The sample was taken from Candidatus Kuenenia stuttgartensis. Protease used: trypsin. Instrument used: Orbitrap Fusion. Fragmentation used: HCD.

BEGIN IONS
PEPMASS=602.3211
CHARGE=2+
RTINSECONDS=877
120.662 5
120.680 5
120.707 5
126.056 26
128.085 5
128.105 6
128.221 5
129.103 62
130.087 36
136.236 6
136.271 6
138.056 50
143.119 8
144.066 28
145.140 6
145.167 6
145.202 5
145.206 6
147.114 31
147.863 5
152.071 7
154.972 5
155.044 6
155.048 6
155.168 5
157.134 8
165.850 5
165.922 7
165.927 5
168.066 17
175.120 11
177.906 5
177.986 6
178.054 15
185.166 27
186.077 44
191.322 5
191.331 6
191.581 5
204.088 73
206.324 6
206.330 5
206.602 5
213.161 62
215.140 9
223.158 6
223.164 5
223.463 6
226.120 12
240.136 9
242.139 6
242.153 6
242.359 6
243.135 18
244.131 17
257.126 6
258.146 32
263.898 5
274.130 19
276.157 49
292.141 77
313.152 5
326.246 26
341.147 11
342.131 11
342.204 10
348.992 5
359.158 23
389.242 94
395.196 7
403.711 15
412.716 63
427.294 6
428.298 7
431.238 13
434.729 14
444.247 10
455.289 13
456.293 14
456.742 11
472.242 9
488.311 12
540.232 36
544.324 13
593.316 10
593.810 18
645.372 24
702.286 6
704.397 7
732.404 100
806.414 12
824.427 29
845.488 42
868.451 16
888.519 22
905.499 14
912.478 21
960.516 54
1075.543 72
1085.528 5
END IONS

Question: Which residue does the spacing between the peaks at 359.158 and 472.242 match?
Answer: Observed 113.084, residue mass 113.084, matched to leucine or isoleucine (L/I).

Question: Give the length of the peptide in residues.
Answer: 10 amino acid residues.

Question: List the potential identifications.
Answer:
  KDDISTIQQR, probability 0.99

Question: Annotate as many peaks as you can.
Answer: y1 (175.120), y3 (431.238), y4 (544.324), y5 (645.372), y6 (732.404), y7 (845.488), y8 (960.516), y9 (1075.543), b2 (244.131), b3 (359.158), b4 (472.242), b2-H2O (226.120), b3-H2O (341.147), b3-NH3 (342.131), a4 (444.247), p-H2O²⁺ (593.316), p-NH3²⁺ (593.810)

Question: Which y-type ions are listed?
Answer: y1, y3, y4, y5, y6, y7, y8 and y9.